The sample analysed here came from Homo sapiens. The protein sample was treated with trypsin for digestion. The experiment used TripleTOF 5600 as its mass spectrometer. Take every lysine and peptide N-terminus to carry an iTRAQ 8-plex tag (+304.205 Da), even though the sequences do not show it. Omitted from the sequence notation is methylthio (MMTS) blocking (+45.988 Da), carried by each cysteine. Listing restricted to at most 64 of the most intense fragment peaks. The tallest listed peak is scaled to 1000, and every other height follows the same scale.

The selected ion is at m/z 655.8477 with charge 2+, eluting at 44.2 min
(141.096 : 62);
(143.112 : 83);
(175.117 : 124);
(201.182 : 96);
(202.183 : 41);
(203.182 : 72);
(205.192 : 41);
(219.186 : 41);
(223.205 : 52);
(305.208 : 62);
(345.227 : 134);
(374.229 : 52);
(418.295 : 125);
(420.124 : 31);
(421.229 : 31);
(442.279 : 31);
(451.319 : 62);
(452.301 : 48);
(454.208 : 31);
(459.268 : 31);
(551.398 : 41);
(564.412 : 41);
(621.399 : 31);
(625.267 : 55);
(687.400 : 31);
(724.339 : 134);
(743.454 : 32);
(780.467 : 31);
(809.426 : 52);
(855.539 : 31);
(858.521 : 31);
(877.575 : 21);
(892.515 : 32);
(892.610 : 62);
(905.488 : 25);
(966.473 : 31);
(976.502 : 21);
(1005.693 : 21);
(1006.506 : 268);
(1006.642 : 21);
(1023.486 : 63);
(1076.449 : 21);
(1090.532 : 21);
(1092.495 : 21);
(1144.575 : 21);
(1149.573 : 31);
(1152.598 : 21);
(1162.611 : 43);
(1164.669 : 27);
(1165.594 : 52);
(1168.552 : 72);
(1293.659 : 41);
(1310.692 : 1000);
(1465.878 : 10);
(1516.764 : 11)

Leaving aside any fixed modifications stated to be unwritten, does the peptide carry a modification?
No, there is none to report.

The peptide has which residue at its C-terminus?
Arginine, written R.

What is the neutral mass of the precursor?
Evaluating 2 × (m/z − 1.00728) gives 1309.681 Da.

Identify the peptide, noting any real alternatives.
1) CNGVLEGIR - confident

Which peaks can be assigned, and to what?
345.23 → y3
724.34 → b4
175.12 → y1
1023.49 → b7
625.27 → b3
743.45 → y7
454.21 → b1
966.47 → b6

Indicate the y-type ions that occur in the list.
y1, y3 and y7.

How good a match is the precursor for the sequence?
Referenced to the computed m/z of 655.8467, the error is +1.5 ppm.

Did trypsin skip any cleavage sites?
No missed sites.

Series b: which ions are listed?
b1, b3, b4, b6 and b7.